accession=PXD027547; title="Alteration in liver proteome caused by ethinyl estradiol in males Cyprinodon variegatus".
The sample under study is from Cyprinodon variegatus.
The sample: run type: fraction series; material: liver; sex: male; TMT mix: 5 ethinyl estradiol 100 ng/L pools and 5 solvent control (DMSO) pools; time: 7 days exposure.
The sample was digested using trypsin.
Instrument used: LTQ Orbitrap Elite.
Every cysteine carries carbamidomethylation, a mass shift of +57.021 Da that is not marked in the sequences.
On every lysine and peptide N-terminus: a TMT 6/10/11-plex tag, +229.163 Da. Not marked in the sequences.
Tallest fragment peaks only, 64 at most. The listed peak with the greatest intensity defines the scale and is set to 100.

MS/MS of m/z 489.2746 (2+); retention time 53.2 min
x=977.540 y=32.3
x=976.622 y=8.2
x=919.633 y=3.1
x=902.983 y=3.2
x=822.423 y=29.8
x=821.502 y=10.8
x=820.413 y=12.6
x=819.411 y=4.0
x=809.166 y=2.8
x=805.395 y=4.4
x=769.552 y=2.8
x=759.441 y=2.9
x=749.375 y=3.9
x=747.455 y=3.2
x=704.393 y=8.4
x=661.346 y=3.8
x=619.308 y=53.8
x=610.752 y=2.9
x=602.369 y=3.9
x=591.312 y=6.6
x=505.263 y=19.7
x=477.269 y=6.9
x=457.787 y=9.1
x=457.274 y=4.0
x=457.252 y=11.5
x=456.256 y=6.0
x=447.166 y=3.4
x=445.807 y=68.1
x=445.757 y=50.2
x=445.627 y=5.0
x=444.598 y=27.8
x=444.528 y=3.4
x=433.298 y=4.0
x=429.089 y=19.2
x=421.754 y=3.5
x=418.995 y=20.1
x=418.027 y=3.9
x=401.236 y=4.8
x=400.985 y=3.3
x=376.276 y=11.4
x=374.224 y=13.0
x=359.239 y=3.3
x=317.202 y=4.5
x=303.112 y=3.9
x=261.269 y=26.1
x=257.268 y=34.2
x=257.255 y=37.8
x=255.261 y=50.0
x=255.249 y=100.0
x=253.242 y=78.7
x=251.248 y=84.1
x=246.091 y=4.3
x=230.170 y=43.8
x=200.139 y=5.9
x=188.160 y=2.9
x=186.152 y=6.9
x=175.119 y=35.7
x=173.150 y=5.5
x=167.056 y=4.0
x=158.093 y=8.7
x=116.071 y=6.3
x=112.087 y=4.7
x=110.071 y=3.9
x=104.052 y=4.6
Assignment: SGMNIAR
Match confidence: fairly confident
Other possibilities: nothing close
Elemental formula: C37[13C]4H73N12[15N]O12S | Theoretical neutral mass: 976.5327 Da | Precursor error: +2.0 ppm | Explained intensity: 23% | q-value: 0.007 | Neutral mass: 976.535 Da
Fragment ions: 619.308 -> b4 | 230.170 -> intact tag | 175.119 -> y1 | 977.540 -> prec | 505.263 -> b3 | 374.224 -> b2 | 158.093 -> y1-NH3 | 477.269 -> a3 | 591.312 -> a4 | 456.256 -> y4-NH3 | 112.087 -> immonium R-NH3 | 104.052 -> immonium M | 317.202 -> b1 | 661.346 -> y6 | 359.239 -> y3